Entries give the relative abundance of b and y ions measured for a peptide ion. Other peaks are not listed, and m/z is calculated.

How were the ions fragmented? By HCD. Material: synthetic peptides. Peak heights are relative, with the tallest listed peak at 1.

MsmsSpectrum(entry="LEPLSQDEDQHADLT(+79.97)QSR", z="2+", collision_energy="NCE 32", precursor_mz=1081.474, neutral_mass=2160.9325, mass=[243.134,262.151,340.187,390.210,799.335,960.410,1007.431,1292.575,1363.612], intensity=[0.300,0.200,0.210,0.340,0.190,1.000,0.230,0.200,0.150], ion=["b_2","y_2","b_3","y_3","y_6","y_16^2+","y_8","b_11","b_12"])

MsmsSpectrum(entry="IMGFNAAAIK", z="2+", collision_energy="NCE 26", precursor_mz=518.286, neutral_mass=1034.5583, mass=[147.113,245.132,260.197,302.153,331.234,402.271,461.744,473.308,587.351,734.420,791.441,922.482], intensity=[0.020,0.160,0.010,0.040,0.020,0.020,0.070,0.020,0.070,0.060,1.000,0.290], ion=["y_1","b_2","y_2","b_3","y_3","y_4","y_9^2+","y_5","y_6","y_7","y_8","y_9"])

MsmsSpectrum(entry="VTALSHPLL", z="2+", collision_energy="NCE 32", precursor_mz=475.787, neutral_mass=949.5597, mass=[132.102,201.123,245.186,272.160,342.239,479.298,566.330,679.414,750.451,851.499], intensity=[0.040,0.520,0.040,0.020,0.540,0.170,0.270,0.400,1.000,0.570], ion=["y_1","b_2","y_2","b_3","y_3","y_4","y_5","y_6","y_7","y_8"])

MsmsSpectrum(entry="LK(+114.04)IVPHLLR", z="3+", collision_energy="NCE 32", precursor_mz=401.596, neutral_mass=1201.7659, mass=[175.119,269.677,288.203,318.203,356.229,367.737,401.287,424.279,469.313,538.346,545.348,568.382,635.399,734.467,847.551], intensity=[0.170,0.200,0.130,0.550,0.070,0.060,0.390,0.030,0.050,0.220,0.020,0.080,1.000,0.250,0.160], ion=["y_1","y_4^2+","y_2","y_5^2+","b_2","y_6^2+","y_3","y_7^2+","b_3","y_4","y_8^2+","b_4","y_5","y_6","y_7"])

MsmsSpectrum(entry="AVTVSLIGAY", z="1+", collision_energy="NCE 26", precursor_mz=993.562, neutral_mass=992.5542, mass=[171.113,182.081,253.118,272.160,310.140,371.229,423.224,458.261,536.308,571.345,623.340,684.429,722.408,741.451,812.488,823.456], intensity=[0.032,0.032,0.032,0.143,0.079,0.286,0.175,0.365,0.190,1.000,0.190,0.587,0.032,0.333,0.270,0.032], ion=["b_2","y_1","y_2","b_3","y_3","b_4","y_4","b_5","y_5","b_6","y_6","b_7","y_7","b_8","b_9","y_8"])

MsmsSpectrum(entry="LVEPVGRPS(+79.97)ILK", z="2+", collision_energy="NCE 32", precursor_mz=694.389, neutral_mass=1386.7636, mass=[147.113,213.160,260.197,342.202,373.281,523.792,588.313,637.332,637.847,751.446,850.455,1046.576,1175.618], intensity=[0.310,1.000,0.140,0.200,0.040,0.280,0.040,0.040,0.060,0.110,0.070,0.470,0.070], ion=["y_1","b_2","y_2","b_3","y_3","y_9^2+","y_10^2+","y_5","y_11^2+","b_7","y_7","y_9","y_10"])